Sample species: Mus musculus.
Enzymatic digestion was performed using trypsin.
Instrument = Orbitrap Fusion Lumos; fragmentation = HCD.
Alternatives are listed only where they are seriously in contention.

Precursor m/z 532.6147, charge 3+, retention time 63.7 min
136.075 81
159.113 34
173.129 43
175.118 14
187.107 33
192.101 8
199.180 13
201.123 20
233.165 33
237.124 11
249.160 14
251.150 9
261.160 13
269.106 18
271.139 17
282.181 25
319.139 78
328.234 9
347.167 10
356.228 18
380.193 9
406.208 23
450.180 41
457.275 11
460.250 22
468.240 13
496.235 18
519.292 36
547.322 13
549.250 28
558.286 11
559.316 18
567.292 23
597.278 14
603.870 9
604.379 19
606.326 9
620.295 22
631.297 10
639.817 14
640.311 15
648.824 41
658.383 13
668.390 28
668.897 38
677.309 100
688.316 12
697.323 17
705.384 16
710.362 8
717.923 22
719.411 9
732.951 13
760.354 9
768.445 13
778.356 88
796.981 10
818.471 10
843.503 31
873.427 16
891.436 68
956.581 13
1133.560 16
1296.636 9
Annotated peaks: y2 +HY = 319.139, y3 +M = 450.180, y4 +V = 549.250, y5 +A = 620.295, y6 +G = 677.309, y7 +T = 778.356, y8 +L = 891.436, y9 +K[GG] = 1133.560, y9²⁺ = 567.292, y10 +Y = 1296.636, y10²⁺ = 648.824, b2 +VS = 187.107, b5 +IYK[GG] = 705.384, b6 +L = 818.471, y7-H2O = 760.354, y8-H2O = 873.427, y9-H2O²⁺ = 558.286, y10-H2O²⁺ = 639.817, y10-NH3²⁺ = 640.311, b3-H2O = 282.181, a2 = 159.113, int. SI-CO = 173.129, int. SI = 201.123, int. MH = 269.106, int. K[GG]L-CO = 328.234, int. K[GG]L = 356.228, int. YK[GG] = 406.208, int. K[GG]LT = 457.275, int. IYK[GG] = 519.292, int. SIYK[GG] = 606.326, imm(Y) = 136.075
Proposed peptide: VSIYK[GG]LTGAVMHY
Confidence: 0.99
Competing matches: none
Modifications: a diglycine remnant of ubiquitin on K5; Calculated mass: 1594.8177 Da; Precursor neutral mass: 1594.822 Da; Peptide ends: one end was not made by the enzyme; Order not shown by the fragments: V1-S2, H12-Y13